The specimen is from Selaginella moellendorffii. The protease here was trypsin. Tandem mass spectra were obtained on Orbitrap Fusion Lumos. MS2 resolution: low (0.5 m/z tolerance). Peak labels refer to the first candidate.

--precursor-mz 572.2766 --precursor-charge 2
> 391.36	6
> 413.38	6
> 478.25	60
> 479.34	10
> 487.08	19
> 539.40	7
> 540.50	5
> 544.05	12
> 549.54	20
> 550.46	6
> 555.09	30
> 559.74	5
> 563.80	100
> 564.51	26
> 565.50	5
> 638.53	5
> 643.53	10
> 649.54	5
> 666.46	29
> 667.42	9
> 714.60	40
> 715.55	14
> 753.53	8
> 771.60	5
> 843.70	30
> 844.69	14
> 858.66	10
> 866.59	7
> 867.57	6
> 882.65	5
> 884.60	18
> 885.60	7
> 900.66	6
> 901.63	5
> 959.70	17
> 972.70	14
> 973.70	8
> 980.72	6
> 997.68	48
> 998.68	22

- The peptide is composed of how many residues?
  10 residues in total.

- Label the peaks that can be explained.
  m/z 391.36: y(3)
m/z 714.60: y(6)
m/z 843.70: y(7)
m/z 972.70: y(8)
m/z 487.08: y(8)^2
m/z 544.05: y(9)^2
m/z 666.46: b(6)
m/z 753.53: b(7)
m/z 884.60: b(8)
m/z 997.68: b(9)
m/z 649.54: b(6)-NH3
m/z 866.59: b(8)-H2O
m/z 980.72: b(9)-NH3
m/z 539.40: a(5)
m/z 638.53: a(6)
m/z 667.42: b(6) iso1
m/z 715.55: y(6) iso1
m/z 844.69: y(7) iso1
m/z 885.60: b(8) iso1
m/z 973.70: y(8) iso1
m/z 998.68: b(9) iso1

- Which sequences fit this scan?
  1) GNEEHVSMIK (0.99)

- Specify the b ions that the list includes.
  b6, b7, b8 and b9.

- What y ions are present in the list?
  y3, y6, y7, y8 and y9.

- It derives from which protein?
  14-3-3 domain-containing protein (SELMODRAFT_229825, D8QPI4), residues 79 to 88.